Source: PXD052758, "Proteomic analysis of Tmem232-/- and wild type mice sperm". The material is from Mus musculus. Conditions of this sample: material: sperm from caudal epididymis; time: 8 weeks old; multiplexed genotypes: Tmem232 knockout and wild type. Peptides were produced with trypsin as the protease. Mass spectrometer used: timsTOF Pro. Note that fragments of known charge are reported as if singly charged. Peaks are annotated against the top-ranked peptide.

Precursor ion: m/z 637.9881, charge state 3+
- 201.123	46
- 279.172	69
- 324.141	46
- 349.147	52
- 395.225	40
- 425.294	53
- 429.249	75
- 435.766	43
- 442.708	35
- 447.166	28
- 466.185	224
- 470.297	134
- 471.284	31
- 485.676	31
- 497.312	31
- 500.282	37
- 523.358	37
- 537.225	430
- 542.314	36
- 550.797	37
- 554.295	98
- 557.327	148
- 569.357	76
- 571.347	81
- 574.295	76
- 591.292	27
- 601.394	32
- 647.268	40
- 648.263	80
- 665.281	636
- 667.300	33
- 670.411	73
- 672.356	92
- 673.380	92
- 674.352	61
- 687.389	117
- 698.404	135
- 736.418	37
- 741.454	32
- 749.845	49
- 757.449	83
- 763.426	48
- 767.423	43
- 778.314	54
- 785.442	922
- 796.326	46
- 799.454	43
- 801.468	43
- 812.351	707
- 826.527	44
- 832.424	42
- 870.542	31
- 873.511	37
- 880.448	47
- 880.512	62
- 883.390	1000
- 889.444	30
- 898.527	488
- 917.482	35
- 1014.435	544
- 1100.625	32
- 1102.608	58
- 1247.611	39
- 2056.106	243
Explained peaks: y7 at 883.390; b7 at 785.442; y6 at 812.351; y5 at 665.281; y8 at 1014.435; b8 at 898.527; y4 at 537.225; y3 at 466.185; b4 at 470.297; a7 at 757.449; b5 at 571.347; y5-NH3 at 648.263; b8-H2O at 880.512; a2 at 201.123; b7-H2O at 767.423; b10++ at 550.797
Peptide: DLKITDVIMAFQAMC[Carbamidomethyl]R
Match probability: 99%
Close rivals: none found
Modified residues: carbamidomethylation on C15; Calculated monoisotopic mass: 1910.9416 Da; Intensity explained: 67%; Backbone bonds with an ion: 9 of 15; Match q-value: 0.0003; From protein: Myosin-11 (Myh11, O08638); Residues: 783-798; Protein's organism: Mus musculus; Residues the ladder does not order: D1-I4, D6-V7, M14-R16